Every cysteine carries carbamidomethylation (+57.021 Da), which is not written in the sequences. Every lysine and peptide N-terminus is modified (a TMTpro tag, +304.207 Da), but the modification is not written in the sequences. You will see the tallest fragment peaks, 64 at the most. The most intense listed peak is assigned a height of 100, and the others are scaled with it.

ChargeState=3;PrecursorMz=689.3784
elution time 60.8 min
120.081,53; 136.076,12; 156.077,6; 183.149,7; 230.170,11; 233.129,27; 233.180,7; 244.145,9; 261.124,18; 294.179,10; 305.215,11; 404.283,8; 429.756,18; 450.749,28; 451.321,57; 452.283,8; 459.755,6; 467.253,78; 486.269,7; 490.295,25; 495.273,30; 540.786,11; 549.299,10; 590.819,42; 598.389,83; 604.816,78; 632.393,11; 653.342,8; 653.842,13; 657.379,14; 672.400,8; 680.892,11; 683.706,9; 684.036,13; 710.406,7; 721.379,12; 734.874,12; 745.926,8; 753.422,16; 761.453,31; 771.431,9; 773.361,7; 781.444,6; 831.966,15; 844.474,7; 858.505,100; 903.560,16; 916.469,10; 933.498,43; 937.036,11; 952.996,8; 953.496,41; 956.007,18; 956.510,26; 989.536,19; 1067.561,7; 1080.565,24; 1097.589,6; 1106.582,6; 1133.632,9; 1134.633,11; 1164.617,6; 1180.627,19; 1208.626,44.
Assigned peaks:
- 451.321: y1 +K
- 598.389: y2 +F
- 761.453: y3 +Y
- 858.505: y4 +P
- 429.756: y4 2+
- 1133.632: y6 +FQ
- 933.498: b5
- 467.253: b5 2+
- 1080.565: b6 +F
- 540.786: b6 2+
- 1208.626: b7 +Q
- 604.816: b7 2+
- 653.342: b8 2+ +P
- 734.874: b9 2+ +Y
- 672.400: b3-NH3
- 916.469: b5-NH3
- 1180.627: a7
- 683.706: p-NH3 3+
- 233.129: internal PY-CO
- 261.124: internal PY
- 120.081: imm(F)
- 136.076: imm(Y)
- 305.215: intact tag
- 684.036: p-NH3 3+ M+1
- 1134.633: y6 M+1
Best candidate: REVEDFQPYFK - 99%
Modified residues: only the fixed ones
Molecular formula: C84[13C]14H146N18[15N]4O26
Calculated mass: 2065.1130 Da
Error: +0.2 ppm
Explained intensity: 61%
Bond coverage: 6 of 10
Organism: Mus musculus

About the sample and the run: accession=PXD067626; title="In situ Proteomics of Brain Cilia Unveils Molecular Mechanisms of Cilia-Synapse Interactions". The biological material was derived from Mus musculus. Sample conditions: extract: streptavidin-enriched biotinylated proteins; fraction: fraction 7. The sample was digested using trypsin. The fragmentation method was HCD.